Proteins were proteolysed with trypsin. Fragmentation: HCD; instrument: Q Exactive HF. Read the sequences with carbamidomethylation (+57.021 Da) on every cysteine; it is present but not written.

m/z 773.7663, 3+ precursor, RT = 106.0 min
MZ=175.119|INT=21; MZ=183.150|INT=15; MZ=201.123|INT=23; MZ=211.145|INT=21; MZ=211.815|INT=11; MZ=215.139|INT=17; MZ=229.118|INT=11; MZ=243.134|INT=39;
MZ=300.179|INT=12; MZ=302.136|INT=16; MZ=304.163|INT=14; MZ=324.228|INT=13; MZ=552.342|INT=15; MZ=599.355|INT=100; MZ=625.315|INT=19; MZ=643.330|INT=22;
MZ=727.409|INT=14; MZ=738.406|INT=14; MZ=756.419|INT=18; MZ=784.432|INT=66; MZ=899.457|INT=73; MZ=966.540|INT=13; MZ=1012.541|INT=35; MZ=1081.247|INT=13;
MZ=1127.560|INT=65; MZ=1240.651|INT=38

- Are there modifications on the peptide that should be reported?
  Modifications to report: none.

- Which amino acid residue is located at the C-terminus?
  The residue is arginine (R).

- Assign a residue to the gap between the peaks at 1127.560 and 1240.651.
  For a gap of 113.091, the match is leucine or isoleucine (L/I), with residue mass 113.084.

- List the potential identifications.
  ELVTEALPLLLDLDGQPVVER [99%]

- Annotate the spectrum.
  175.119 [y1] | 304.163 [y2] | 599.355 [y5] | 300.179 [y5^2] | 727.409 [y6] | 784.432 [y7] | 899.457 [y8] | 1012.541 [y9] | 1127.560 [y10] | 1240.651 [y11] | 243.134 [b2] | 643.330 [b6] | 756.419 [b7] | 625.315 [b6-H2O] | 738.406 [b7-H2O] | 215.139 [a2] | 183.150 [int LP-CO] | 201.123 [int VT] | 211.145 [int LP] | 229.118 [int LD] | 302.136 [int TEA] | 324.228 [int LPL] | 552.342 [int PLLLD]